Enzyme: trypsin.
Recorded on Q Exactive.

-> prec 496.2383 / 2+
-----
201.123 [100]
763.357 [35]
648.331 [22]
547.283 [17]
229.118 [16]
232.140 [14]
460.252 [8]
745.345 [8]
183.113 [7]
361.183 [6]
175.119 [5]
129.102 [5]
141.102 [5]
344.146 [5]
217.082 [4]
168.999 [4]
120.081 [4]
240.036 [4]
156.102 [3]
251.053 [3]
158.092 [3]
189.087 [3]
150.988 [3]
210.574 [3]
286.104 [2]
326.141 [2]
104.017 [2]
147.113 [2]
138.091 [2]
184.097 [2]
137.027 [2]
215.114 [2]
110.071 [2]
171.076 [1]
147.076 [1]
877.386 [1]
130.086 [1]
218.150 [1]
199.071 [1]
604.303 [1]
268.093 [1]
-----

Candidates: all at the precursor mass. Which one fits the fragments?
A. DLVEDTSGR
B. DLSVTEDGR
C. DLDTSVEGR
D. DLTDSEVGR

Answer: C
Matches (b and y ions) = 4 for A, 4 for B, 9 for C and 6 for D.

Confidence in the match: 99%
Labelled peaks: 175.119 [y1], 232.140 [y2], 361.183 [y3], 460.252 [y4], 547.283 [y5], 648.331 [y6], 763.357 [y7], 229.118 [b2], 344.146 [b3], 158.092 [y1-NH3], 215.114 [y2-NH3], 745.345 [y7-H2O], 201.123 [a2], 171.076 [TS-H2O internal], 189.087 [TS internal], 199.071 [DT-H2O internal], 217.082 [DT internal]